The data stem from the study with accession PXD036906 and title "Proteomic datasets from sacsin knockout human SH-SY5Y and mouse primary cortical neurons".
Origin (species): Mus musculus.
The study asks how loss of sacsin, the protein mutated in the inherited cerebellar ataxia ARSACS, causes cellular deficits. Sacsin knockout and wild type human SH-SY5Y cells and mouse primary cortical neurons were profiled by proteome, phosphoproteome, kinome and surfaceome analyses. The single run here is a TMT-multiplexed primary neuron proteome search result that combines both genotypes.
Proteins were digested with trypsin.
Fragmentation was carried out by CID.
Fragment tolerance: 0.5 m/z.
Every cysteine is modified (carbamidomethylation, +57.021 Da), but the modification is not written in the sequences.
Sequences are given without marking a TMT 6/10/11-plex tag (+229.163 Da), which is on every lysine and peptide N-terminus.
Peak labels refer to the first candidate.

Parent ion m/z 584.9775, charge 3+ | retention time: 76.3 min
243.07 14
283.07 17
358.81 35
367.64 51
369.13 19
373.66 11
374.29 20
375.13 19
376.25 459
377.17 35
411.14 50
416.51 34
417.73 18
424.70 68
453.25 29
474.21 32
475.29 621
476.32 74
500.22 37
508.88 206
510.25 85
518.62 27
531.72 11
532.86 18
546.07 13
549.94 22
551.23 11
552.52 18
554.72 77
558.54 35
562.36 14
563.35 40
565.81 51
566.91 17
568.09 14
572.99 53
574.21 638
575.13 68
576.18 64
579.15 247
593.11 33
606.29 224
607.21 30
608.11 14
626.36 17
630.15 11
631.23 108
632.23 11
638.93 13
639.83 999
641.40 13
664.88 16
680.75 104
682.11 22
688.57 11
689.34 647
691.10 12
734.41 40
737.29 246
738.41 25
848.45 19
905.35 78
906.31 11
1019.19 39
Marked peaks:
376.25  y(1) +K
475.29  y(2) +V
606.29  y(3) +M
734.41  y(4) +Q
367.64  y(4)^2
848.45  y(5) +N
424.70  y(5)^2
508.88  y(7)^2 +PA
737.29  b(4)
905.35  b(6) +PA
453.25  b(6)^2
510.25  b(7)^2 +N
574.21  b(8)^2 +Q
639.83  b(9)^2 +M
689.34  b(10)^2 +V
631.23  b(9)-H2O^2 or b(9)-NH3^2
680.75  b(10)-H2O^2 or b(10)-NH3^2
579.15  p-H2O^3
377.17  y(1)+i
476.32  y(2)+i
607.21  y(3)+i
738.41  b(4)+i
906.31  b(6)+i
Likeliest peptide: ACFEPANQMVK
Confidence: near certain, 99%
Other candidates: none
Modified residues: only the fixed ones
Monoisotopic mass: 1751.9104 Da
Precursor mass error: +0.1 ppm
Bond coverage: 6 of 10
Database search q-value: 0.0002
Neutral mass: 1751.911 Da
Peptide ends: one end was not made by the enzyme
Residues whose order the peaks leave open: A1-E4, P5-A6